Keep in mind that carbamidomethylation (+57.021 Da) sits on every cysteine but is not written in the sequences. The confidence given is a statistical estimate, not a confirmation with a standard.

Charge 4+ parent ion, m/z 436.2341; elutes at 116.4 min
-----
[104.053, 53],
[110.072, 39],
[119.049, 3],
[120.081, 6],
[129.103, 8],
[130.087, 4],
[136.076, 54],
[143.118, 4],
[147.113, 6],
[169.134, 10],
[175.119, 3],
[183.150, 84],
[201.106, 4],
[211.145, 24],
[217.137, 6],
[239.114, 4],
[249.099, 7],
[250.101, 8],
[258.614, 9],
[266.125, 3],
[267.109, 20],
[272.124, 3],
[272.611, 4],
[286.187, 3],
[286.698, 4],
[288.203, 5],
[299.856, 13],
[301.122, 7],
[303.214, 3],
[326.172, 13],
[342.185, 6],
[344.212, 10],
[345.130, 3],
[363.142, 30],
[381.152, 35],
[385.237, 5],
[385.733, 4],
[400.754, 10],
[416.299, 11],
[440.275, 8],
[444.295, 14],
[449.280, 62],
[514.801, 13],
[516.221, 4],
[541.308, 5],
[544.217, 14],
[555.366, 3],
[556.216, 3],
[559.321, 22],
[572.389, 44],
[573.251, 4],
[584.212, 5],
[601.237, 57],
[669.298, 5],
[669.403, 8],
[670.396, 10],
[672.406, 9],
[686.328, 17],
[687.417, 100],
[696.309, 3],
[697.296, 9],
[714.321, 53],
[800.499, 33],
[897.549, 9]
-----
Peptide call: HENYGLMPLN(deam)GVLRK
Probability correct: 99%
Lower-ranked matches: none in contention
Theoretical neutral mass: 1740.8981 Da; Precursor error: +5.3 ppm; Intensity explained: 85%; Backbone bonds with an ion: 12 of 14; Protein match: Flavin-containing monooxygenase 3 (FMO3, P31513); Neutral mass: 1740.907 Da; Order taken from the database: H1-E2, G11-V12
What each peak is: y1 = 147.113, y2 = 303.214, y3 = 416.299, y5 = 572.389, y5++ = 286.698, y6 = 687.417, y6++ = 344.212, y7 = 800.499, y7++ = 400.754, y8 = 897.549, y8++ = 449.280, y8+++ = 299.856, y9++ = 514.801, b2 = 267.109, b3 = 381.152, b4 = 544.217, b4++ = 272.611, b5 = 601.237, b5++ = 301.122, b6 = 714.321, y1-H2O = 129.103, y1-NH3 = 130.087, y2-NH3 = 286.187, y5-NH3 = 555.366, b2-H2O = 249.099, b3-H2O = 363.142, b5-NH3 = 584.212, b6-H2O = 696.309, b6-NH3 = 697.296, a2 = 239.114, a4 = 516.221, a6 = 686.328, PL-CO internal = 183.150, PL internal = 211.145, N(deam)GV internal = 272.124, PLN(deam) internal = 326.172, LMP internal = 342.185, immonium M = 104.053, immonium H = 110.072, immonium Y = 136.076

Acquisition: The origin of the sample is Homo sapiens. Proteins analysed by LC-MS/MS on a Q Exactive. Sample details: method: Q Exactive, LC-MS/MS. The peptides come from proteins digested with trypsin. Fragmentation was done with HCD.